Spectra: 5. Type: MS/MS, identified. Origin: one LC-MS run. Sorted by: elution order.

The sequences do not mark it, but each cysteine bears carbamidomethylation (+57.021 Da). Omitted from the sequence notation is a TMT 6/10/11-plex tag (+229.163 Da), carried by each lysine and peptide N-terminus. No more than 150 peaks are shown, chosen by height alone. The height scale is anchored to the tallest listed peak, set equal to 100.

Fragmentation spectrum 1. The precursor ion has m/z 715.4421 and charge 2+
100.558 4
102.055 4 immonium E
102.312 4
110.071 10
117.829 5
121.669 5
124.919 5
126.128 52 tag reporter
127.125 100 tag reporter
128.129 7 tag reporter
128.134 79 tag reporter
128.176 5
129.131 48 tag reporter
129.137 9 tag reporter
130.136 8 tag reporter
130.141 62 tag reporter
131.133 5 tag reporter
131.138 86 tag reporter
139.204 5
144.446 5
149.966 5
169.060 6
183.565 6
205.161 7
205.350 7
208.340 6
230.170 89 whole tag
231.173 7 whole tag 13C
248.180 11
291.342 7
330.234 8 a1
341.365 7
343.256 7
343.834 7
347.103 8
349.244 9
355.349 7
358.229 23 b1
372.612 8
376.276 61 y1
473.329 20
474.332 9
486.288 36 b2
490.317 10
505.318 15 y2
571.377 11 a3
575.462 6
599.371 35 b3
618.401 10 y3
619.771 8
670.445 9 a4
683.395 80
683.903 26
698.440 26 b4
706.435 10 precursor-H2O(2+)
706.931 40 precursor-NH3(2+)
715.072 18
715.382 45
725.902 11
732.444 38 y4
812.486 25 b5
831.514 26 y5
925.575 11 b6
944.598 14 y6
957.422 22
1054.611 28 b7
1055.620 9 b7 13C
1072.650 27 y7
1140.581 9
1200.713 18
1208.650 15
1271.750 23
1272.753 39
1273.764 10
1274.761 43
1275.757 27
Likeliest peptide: QQLVNLEK [firm]
Elemental formula: C58[13C]8H114N14[15N]2O18
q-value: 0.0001
Measured neutral mass: 1428.870 Da

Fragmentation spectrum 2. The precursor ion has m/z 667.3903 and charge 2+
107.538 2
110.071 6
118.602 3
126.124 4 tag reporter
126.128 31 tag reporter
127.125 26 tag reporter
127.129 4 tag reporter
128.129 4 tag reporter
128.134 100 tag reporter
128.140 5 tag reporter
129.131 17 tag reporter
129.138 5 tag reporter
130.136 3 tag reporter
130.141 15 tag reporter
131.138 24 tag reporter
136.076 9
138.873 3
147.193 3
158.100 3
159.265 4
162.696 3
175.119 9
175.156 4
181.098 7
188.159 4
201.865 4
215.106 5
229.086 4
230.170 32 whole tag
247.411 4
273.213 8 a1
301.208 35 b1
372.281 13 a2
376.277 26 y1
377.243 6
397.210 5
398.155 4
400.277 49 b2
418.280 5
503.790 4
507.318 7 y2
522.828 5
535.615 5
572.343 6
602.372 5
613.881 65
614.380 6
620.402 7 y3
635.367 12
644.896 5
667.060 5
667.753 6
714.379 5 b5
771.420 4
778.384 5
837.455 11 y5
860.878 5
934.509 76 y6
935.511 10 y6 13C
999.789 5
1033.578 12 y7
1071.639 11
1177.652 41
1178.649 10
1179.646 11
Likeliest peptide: AVPGCLMK [firm]
Elemental formula: C53[13C]8H106N12[15N]2O14S2
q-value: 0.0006
Measured neutral mass: 1332.766 Da

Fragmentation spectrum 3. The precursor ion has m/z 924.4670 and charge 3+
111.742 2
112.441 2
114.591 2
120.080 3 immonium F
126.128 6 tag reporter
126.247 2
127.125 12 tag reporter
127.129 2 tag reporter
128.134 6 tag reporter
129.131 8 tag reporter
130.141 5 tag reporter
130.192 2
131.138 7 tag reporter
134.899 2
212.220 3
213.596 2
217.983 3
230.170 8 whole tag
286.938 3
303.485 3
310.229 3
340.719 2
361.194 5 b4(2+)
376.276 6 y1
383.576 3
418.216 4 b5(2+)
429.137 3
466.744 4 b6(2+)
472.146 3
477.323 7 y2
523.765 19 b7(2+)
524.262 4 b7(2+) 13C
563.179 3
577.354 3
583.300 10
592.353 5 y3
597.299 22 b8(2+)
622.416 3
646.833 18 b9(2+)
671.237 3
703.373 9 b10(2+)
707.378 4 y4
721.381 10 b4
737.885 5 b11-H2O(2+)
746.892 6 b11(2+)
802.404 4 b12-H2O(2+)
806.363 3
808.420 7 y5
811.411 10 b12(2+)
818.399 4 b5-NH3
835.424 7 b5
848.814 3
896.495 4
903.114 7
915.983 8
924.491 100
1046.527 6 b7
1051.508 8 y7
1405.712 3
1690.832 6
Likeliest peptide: RGYDNPNFVLSEVNETDDTK [firm]
Elemental formula: C114[13C]8H189N29[15N]2O42
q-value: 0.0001
Measured neutral mass: 2770.379 Da

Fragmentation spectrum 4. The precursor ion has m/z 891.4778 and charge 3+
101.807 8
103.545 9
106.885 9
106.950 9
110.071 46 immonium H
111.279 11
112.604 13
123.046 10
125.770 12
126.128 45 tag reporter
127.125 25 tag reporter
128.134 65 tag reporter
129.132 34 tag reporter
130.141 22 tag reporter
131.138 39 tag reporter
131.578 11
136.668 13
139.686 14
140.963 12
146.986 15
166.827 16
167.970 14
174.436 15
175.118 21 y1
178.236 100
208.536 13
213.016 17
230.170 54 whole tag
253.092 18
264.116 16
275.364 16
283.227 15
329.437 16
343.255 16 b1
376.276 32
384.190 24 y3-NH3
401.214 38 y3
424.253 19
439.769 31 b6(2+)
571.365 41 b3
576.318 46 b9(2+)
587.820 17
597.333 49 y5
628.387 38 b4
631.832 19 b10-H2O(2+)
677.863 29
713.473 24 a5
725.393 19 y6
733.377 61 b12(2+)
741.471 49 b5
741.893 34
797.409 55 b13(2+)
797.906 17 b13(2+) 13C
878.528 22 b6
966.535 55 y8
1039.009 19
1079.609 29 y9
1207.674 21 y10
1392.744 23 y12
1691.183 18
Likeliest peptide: IIDGIHGTDEGQQILQQPVPER [firm]
Elemental formula: C113[13C]4H191N32[15N]O38
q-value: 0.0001
Measured neutral mass: 2671.412 Da

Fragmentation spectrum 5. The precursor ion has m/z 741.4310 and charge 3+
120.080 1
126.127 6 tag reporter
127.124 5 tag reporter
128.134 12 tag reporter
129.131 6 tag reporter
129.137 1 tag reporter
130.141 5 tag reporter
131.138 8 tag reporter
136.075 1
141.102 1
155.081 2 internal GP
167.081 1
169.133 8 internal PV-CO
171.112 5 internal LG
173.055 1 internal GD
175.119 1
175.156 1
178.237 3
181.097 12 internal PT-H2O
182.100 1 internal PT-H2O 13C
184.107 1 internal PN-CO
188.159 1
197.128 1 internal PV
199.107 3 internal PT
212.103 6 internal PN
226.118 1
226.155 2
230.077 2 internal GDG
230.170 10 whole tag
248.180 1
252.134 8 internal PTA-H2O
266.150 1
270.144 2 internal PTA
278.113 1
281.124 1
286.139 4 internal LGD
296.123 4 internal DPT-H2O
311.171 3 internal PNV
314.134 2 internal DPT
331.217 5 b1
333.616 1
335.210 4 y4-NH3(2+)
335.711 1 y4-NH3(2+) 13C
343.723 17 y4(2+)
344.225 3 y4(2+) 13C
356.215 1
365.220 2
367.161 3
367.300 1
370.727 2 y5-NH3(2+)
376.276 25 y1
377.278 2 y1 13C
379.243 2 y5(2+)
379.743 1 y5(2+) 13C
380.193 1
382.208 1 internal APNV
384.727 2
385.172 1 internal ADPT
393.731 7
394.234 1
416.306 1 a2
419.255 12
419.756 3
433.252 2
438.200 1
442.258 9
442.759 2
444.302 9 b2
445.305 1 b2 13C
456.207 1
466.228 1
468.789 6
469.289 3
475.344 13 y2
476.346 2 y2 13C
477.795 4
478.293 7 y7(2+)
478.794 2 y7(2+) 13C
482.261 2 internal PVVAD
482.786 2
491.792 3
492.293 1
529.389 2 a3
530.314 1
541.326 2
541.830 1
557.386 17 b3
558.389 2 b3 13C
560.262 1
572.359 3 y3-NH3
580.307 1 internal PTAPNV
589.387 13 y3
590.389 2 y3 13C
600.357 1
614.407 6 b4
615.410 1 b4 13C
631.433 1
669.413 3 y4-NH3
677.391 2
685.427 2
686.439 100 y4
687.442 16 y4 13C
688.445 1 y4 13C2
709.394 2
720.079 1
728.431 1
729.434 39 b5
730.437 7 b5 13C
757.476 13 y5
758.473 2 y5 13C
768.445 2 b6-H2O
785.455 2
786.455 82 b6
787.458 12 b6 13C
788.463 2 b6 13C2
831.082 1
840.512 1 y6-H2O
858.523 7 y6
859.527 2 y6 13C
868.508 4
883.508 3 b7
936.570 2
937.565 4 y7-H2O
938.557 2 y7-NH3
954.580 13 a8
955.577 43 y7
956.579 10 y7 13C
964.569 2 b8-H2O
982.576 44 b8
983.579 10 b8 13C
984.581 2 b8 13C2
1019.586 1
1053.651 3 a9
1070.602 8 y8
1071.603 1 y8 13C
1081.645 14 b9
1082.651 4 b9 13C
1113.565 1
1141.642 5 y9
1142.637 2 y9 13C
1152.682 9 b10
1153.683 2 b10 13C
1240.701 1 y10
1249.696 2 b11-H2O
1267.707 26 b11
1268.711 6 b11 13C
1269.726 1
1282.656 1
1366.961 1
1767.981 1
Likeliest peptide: TLLGDGPVVADPTAPNVK [firm]
Elemental formula: C94[13C]8H170N22[15N]2O30
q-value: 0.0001
Measured neutral mass: 2221.271 Da

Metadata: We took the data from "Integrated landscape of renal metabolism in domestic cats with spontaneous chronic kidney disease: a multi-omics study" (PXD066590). The biological material was derived from Felis catus. Sample conditions: material: kidney medulla. enzyme=trypsin. Acquisition was done on Orbitrap Fusion Lumos.